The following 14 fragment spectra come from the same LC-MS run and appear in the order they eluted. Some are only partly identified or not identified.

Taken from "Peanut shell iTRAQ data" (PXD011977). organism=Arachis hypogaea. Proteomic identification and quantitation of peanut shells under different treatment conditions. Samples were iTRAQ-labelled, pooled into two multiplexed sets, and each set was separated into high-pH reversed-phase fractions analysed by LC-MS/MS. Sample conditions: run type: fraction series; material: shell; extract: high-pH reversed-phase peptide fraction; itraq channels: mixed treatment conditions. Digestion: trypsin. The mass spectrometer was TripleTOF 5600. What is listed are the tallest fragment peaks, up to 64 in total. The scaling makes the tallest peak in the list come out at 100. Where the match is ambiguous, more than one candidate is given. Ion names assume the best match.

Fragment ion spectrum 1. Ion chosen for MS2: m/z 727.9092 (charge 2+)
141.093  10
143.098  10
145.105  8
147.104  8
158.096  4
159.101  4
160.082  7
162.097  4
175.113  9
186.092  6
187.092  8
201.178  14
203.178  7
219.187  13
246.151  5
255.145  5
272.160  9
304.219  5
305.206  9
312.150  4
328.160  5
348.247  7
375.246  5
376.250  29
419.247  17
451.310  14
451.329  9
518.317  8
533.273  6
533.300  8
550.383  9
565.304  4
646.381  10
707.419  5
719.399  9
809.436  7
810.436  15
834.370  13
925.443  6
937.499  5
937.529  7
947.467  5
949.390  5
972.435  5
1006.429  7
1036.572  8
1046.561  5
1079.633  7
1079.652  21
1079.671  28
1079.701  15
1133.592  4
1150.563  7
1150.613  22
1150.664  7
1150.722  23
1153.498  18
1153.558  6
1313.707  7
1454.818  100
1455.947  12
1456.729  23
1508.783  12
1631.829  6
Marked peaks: 518.317 = b2, 565.304 = y5, 646.381 = b3, 719.399 = precursor-17^2+, 809.436 = y7, 937.499 = y8, 1036.572 = y9, 1454.818 = precursor
Peptide call: (+304.21)-NVQPFVAGYR (0.55)

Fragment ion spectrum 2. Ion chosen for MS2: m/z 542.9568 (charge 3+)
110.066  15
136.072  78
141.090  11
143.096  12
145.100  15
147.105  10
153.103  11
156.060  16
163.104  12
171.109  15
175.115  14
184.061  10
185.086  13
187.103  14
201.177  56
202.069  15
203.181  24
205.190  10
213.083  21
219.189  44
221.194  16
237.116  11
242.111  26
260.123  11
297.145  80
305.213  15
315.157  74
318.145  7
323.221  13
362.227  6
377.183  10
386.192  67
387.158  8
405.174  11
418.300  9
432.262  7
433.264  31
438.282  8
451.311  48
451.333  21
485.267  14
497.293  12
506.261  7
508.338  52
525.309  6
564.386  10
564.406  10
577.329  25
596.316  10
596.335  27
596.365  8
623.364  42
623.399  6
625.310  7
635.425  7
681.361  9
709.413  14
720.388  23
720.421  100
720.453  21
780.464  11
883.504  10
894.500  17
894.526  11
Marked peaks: no ion series assigned
Peptide call: unassigned

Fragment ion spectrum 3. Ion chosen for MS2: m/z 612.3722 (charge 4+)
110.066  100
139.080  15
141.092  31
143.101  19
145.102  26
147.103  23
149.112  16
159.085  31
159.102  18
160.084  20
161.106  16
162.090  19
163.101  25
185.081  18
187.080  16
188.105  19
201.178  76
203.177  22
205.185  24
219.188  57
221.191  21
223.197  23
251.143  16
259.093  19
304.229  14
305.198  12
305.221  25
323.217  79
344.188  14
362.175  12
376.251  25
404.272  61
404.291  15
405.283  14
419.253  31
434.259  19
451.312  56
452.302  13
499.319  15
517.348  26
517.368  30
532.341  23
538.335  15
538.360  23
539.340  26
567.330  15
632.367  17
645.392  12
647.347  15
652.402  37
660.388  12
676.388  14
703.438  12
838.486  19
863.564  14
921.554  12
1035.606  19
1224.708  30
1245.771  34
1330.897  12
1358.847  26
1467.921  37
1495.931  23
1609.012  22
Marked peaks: no ion series assigned
Peptide call: no reliable match

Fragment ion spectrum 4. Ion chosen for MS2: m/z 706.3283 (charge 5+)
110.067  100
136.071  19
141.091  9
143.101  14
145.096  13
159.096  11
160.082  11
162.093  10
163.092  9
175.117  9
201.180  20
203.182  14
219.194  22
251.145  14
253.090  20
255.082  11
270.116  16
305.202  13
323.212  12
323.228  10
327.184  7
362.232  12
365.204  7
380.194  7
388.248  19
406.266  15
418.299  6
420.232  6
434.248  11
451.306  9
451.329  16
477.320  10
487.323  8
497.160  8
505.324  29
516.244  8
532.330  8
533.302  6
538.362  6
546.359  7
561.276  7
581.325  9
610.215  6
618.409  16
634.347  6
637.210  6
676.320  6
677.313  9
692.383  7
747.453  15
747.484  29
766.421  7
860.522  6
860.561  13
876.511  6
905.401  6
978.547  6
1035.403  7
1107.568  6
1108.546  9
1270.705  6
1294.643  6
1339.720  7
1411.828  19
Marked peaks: 253.090 = y2-17, 270.116 = y2, 406.266 = b1, 487.323 = b2-18, 505.324 = b2, 618.409 = b3, 747.453 = b4, 860.522 = b5, 1339.720 = b9
Peptide call: (+304.21)-TVLELHINDQRFEDAEEMEHDEDGTHN (0.60)

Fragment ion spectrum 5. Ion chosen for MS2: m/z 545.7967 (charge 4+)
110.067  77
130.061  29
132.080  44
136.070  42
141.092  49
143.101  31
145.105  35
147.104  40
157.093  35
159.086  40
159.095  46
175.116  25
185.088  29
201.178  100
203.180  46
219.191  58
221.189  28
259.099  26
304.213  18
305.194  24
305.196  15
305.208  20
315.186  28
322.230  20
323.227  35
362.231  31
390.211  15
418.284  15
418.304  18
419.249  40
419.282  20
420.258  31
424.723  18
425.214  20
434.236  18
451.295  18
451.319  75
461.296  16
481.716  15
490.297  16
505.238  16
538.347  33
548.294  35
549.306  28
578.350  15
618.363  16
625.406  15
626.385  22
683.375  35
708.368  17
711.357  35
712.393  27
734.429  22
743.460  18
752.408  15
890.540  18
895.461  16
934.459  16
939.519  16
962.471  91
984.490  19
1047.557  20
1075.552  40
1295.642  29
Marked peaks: 419.249 = b1, 451.319 = y1, 538.347 = y2, 548.294 = b2, 683.375 = a3, 711.357 = b3, 962.471 = b5, 1047.557 = a6, 1075.552 = b6, 1295.642 = b8
Peptide call: (+304.21)-NEYHNLYGFISSK(+304.21) (0.90)
Mods: an iTRAQ 8-plex tag on the N-terminus and an iTRAQ 8-plex tag on K13
Molecular formula: C86[13C]14H150N24[15N]2O28
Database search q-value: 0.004

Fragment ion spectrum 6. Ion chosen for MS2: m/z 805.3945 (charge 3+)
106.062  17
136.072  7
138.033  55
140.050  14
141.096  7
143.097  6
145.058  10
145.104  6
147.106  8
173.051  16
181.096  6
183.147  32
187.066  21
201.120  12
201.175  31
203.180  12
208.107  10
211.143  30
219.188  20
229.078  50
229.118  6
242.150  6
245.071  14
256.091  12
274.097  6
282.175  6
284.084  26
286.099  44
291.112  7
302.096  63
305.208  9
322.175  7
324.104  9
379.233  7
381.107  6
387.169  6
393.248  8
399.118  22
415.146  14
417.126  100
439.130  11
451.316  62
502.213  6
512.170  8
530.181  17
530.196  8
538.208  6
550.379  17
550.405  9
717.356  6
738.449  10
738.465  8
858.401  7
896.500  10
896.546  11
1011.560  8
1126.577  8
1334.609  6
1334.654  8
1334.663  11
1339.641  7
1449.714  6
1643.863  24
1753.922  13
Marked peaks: no ion series assigned
Peptide call: no peptide assigned

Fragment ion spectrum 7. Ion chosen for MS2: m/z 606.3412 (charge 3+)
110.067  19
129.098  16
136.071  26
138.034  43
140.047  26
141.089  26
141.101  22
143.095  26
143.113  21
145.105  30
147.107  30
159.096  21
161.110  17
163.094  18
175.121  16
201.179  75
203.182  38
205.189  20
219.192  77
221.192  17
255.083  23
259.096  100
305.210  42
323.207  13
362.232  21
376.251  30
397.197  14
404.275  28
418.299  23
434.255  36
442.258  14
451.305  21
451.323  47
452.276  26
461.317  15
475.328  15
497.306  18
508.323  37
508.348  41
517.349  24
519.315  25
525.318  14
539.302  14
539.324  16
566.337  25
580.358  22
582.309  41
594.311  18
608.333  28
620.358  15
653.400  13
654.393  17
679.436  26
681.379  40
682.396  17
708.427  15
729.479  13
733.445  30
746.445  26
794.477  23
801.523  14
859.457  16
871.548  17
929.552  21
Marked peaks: no ion series assigned
Peptide call: unassigned

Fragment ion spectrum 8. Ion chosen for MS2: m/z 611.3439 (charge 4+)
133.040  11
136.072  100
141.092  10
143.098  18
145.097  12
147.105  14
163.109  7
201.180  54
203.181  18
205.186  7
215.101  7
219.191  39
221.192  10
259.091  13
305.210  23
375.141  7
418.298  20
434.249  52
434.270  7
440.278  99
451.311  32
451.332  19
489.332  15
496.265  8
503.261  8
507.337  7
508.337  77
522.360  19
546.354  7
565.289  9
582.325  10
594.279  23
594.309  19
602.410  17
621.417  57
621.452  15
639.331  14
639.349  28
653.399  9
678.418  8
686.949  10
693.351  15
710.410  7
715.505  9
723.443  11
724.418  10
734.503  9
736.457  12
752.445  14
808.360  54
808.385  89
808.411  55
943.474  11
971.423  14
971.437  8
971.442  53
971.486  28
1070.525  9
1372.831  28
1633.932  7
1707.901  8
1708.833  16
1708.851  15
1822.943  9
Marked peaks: no ion series assigned
Peptide call: no reliable match

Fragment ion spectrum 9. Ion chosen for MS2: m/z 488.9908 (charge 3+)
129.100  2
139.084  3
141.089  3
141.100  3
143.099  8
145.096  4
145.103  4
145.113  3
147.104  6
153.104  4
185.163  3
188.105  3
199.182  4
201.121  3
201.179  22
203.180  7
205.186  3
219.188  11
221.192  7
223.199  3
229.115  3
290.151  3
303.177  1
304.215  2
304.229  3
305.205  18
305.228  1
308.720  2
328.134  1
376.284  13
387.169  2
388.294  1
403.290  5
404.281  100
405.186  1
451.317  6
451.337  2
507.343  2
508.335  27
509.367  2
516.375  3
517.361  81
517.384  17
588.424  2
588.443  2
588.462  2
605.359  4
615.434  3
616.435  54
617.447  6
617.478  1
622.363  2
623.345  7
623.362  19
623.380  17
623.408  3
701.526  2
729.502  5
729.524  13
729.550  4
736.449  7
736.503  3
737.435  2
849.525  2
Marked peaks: 303.177 = y3-18^2+, 376.284 = a1, 404.281 = b1, 451.317 = y1, 508.335 = y2, 517.361 = b2, 588.443 = a3, 605.359 = y3-18, 616.435 = b3, 623.362 = y3, 701.526 = a4, 729.524 = b4, 736.449 = y4, 849.525 = y5
Peptide call: (+304.21)-VIVLLDGK(+304.21) (0.98)
Mods: an iTRAQ 8-plex tag on the N-terminus and an iTRAQ 8-plex tag on K8
Molecular formula: C54[13C]14H121N15[15N]2O17
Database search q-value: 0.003

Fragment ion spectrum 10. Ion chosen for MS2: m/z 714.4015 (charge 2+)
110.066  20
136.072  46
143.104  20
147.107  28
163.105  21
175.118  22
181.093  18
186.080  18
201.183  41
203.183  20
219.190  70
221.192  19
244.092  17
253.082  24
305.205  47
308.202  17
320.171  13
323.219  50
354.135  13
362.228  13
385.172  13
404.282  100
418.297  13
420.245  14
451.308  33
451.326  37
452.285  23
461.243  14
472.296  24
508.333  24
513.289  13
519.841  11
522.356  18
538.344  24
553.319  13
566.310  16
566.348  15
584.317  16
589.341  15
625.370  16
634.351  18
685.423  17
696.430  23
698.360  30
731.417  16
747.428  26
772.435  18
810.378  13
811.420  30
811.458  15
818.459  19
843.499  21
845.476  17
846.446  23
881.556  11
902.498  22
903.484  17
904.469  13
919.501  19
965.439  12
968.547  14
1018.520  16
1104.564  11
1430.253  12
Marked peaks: 175.118 = y1, 420.245 = b1, 731.417 = b4, 818.459 = b5
Peptide call: (+304.21)-DTLPSQLGHR (0.30); or (+304.21)-GM(+15.99)YFSAK(+304.21) (0.05)
More than one peptide fits the precursor and some of the fragments.

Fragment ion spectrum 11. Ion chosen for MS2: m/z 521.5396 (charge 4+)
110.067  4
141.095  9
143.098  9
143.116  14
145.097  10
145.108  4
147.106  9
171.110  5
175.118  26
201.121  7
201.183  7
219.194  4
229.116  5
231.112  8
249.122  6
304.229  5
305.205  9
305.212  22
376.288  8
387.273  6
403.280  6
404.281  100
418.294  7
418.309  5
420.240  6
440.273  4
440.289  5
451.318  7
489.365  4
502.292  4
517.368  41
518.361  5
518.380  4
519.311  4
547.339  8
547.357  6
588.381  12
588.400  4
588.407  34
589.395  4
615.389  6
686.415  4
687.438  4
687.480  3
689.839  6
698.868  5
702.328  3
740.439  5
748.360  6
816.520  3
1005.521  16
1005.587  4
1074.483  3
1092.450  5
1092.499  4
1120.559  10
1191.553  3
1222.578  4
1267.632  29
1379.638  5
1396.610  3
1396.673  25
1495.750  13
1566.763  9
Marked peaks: no ion series assigned
Peptide call: unassigned

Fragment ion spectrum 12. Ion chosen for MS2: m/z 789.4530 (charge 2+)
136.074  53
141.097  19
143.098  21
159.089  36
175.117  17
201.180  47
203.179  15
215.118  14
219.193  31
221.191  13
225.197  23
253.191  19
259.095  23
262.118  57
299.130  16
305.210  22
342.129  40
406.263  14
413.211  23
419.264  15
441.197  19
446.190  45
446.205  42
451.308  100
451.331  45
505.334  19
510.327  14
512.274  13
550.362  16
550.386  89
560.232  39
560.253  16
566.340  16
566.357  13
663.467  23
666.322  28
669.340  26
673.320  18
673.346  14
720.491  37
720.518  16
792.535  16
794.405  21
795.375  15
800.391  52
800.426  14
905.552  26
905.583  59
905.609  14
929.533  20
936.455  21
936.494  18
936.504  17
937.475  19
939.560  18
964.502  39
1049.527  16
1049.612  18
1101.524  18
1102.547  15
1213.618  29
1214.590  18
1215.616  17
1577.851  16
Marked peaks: no ion series assigned
Peptide call: not identified

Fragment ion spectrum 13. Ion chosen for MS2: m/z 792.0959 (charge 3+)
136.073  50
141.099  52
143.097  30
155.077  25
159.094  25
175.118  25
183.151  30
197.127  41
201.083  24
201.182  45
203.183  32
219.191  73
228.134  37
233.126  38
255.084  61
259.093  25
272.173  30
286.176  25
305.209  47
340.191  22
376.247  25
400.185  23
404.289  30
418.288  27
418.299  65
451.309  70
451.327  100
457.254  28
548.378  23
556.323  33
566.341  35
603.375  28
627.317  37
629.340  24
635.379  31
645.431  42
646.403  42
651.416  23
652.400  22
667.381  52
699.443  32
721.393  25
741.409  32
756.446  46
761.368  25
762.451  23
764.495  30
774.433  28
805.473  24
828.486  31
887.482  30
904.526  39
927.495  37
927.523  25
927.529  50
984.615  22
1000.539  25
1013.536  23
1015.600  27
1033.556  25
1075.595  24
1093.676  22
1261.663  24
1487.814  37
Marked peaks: no ion series assigned
Peptide call: no peptide assigned

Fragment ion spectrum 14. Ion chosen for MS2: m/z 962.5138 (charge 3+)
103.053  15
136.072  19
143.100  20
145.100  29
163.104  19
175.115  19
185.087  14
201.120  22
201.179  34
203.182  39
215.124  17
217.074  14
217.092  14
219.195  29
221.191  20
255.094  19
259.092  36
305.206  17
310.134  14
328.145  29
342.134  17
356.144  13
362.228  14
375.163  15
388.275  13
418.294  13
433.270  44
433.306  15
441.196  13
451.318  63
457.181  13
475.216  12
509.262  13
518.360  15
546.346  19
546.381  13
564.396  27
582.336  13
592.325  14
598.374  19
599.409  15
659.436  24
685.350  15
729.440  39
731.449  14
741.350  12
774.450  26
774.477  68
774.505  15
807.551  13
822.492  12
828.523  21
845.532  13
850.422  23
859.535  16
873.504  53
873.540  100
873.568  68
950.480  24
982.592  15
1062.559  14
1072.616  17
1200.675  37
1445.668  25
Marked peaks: 433.270 = b1, 433.306 = y1-18, 451.318 = y1, 475.216 = internal PTEF, 518.360 = a2, 546.346 = b2, 659.436 = b3, 729.440 = y3, 774.477 = b4, 873.540 = b5, 1200.675 = b8
Peptide call: (+304.21)-QLIDVPTEFSEEMSFVMFK(+304.21) (0.80)